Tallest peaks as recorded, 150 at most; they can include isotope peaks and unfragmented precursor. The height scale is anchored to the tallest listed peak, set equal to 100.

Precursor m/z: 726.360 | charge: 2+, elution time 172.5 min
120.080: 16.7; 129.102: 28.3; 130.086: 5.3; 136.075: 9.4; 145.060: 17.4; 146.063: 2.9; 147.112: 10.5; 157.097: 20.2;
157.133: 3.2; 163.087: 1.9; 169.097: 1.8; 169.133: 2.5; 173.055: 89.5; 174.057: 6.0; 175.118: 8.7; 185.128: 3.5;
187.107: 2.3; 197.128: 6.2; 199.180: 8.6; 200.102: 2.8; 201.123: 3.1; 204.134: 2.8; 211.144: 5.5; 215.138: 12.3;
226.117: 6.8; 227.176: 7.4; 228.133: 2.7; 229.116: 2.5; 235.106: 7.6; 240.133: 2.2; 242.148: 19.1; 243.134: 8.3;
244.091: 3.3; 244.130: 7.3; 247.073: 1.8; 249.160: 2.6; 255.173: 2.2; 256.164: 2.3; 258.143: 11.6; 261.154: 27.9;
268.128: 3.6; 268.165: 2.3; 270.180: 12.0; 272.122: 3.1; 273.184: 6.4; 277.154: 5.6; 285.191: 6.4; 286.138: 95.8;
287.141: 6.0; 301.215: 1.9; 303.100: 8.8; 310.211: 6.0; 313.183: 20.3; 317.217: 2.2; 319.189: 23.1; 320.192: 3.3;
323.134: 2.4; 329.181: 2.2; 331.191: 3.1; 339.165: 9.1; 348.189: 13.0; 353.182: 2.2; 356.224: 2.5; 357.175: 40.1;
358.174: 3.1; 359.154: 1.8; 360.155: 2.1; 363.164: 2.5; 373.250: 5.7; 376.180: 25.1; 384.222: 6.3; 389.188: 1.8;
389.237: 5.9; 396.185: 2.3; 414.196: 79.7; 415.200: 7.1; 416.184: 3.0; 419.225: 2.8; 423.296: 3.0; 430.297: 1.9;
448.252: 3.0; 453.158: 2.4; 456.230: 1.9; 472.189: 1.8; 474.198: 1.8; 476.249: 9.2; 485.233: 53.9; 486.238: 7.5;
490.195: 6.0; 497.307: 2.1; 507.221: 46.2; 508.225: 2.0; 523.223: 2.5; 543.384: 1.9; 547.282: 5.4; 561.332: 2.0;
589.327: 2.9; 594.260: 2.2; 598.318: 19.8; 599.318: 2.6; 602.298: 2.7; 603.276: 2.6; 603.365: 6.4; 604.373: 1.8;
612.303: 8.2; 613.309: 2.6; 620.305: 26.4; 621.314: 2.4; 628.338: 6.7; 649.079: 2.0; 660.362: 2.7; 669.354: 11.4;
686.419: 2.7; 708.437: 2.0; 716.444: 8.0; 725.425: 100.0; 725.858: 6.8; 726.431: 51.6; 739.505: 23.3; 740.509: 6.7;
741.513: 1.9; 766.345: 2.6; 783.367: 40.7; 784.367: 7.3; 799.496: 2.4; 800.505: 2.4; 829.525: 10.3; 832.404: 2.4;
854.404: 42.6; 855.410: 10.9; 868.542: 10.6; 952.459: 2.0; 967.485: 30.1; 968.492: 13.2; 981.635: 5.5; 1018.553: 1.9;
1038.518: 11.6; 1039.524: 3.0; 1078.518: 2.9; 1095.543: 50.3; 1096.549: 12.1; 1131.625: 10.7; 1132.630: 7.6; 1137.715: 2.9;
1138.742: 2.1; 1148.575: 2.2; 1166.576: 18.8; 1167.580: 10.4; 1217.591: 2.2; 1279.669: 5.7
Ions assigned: 129.102 y1-H2O, 130.086 y1-NH3, 136.075 Y immonium, 145.060 a1, 146.063 a1 isotope, 147.112 y1, 157.133 int(LA-CO), 173.055 b1, 174.057 b1 isotope, 185.128 int(LA), 200.102 int(AGA), 235.106 int(AY), 242.148 int(LAG), 244.130 y2-NH3, 247.073 int(MD), 249.160 int(YI-CO), 256.164 int(ALA), 258.143 a2, 261.154 y2, 268.128 b2-H2O, 277.154 int(YI), 286.138 b2, 287.141 b2 isotope, 313.183 int(LAGA), 329.181 a3, 339.165 b3-H2O, 348.189 int(LAY), 357.175 b3, 358.174 b3 isotope, 359.154 y3-NH3, 360.155 int(IMD), 376.180 y3, 396.185 b4-H2O, 414.196 b4, 415.200 b4 isotope, 419.225 int(ALAY), 474.198 int(IMDN), 485.233 b5, 486.238 b5 isotope, 490.195 y4-NH3, 507.221 y4, 508.225 y4 isotope, 523.223 int(YIMD), 598.318 b6, 599.318 b6 isotope, 602.298 y5-H2O, 603.276 y5-NH3, 620.305 y5, 621.314 y5 isotope, 669.354 b7, 766.345 y6-NH3, 783.367 y6, 784.367 y6 isotope, 854.404 y7, 855.410 y7 isotope, 967.485 y8, 968.492 y8 isotope, 1038.518 y9, 1039.524 y9 isotope, 1078.518 y10-NH3, 1095.543 y10, 1096.549 y10 isotope, 1148.575 y11-H2O, 1166.576 y11, 1167.580 y11 isotope, 1279.669 y12
Sequence: [+43.0058]-ELAGALAYIMDNK, near certain, 99%
Molecular formula: C63H102N16O21S
Calculated monoisotopic mass: 1450.7126 Da
From protein: Helicase-like transcription factor (HLTF, Q14527)
Position in protein: 114-126
Organism: Homo sapiens
Residues whose order the peaks leave open: none

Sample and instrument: Species sampled: Homo sapiens. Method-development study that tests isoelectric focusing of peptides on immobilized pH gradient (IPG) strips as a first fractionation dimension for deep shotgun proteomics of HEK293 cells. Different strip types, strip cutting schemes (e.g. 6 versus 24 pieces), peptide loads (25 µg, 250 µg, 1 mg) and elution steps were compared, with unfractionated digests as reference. Sample conditions: run type: fraction series; strain: HEK293; material: cells; dose: 1 mg peptide; fraction: 01. enzyme=trypsin. The data were collected using HCD fragmentation.